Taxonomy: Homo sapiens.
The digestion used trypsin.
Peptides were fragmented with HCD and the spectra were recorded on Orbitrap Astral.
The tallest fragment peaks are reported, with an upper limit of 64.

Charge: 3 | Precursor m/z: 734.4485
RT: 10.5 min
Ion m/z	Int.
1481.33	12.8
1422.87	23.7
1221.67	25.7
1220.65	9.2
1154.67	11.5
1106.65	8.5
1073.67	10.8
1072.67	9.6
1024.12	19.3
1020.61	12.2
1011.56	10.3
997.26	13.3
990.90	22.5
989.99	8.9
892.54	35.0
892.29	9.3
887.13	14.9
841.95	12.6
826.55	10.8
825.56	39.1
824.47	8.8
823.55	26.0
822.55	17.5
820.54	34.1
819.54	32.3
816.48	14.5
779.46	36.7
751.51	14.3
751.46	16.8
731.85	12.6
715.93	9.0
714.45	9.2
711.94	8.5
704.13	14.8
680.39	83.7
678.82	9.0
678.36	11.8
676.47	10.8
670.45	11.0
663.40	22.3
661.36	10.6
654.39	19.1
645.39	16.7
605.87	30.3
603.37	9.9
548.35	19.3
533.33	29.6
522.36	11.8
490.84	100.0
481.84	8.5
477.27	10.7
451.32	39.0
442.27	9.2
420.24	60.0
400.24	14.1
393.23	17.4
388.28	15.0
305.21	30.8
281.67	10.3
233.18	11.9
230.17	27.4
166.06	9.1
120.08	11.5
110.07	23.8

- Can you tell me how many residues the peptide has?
  It has 11 residues.

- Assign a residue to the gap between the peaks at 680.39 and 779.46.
  The residue mass of valine (V) is 99.07, which matches the gap of 99.07.

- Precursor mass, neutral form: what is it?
  Applying (m/z − 1.00728) × 3 yields 2200.324 Da.

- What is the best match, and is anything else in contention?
  (tmtpro)-DLFVIVDDPK(tmtpro)K(tmtpro)
Posterior probability: 0.99

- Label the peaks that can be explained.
  F immonium = 120.08 | intact tag = 305.21 | b1 = 420.24 | y1 = 451.32 | y3²⁺ = 490.84 | b2 = 533.33 | y4²⁺ = 548.35 | y5²⁺ = 605.87 | internal DPK(tmtpro) = 645.39 | b3 = 680.39 | y7²⁺ = 711.94 | a4 = 751.46 | b4 = 779.46 | b5 = 892.54 | b8 = 1221.67 | y7 = 1422.87

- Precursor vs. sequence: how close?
  A theoretical m/z of 734.4502 puts the error at -2.4 ppm.

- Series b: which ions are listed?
  b1, b2, b3, b4, b5 and b8.

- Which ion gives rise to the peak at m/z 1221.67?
  That peak, m/z 1221.67, is b8: the first 8 residues (DLFVIVDD), charge 1+.

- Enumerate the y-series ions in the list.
  y1, y3, y4, y5 and y7.